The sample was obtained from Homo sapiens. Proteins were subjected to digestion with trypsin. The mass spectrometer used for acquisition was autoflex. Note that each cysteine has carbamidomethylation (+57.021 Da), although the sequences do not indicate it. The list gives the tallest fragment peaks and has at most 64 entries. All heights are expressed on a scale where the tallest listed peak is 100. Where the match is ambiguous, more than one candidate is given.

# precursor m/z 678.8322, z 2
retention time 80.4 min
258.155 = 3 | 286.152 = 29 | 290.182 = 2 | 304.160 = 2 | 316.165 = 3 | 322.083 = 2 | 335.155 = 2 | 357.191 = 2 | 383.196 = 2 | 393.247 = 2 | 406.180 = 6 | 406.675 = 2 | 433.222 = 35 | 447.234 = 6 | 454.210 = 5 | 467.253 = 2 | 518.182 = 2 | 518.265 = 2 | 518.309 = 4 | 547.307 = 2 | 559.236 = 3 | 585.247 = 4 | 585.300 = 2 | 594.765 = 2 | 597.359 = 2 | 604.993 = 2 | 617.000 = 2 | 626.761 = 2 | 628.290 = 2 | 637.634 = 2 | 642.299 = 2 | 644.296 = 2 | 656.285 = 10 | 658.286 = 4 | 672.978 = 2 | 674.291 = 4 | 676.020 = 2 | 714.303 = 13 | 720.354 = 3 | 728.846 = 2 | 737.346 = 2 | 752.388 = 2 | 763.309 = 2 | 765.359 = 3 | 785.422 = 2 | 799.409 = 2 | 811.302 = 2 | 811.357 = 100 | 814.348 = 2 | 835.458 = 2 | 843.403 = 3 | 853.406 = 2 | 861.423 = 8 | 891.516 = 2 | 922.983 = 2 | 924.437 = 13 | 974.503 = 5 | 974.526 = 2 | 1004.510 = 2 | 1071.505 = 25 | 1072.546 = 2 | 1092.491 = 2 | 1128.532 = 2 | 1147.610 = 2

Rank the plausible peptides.
VWFLPPVCMAH
Conf.: 0.99

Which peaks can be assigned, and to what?
258.155 a2 | 286.152 b2 | 406.180 y7²⁺ | 433.222 b3 | 447.234 int WFL | 454.210 int PPVC | 518.182 y4 | 559.236 int PVCMA | 585.247 int PPVCM | 656.285 int PPVCMA | 714.303 y6 | 811.357 y7 | 924.437 y8 | 1071.505 y9

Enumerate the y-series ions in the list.
y4, y6, y7, y8 and y9.

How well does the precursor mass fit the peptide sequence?
m/z (calc) = 678.8332; error = -1.5 ppm.

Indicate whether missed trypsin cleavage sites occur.
No missed sites.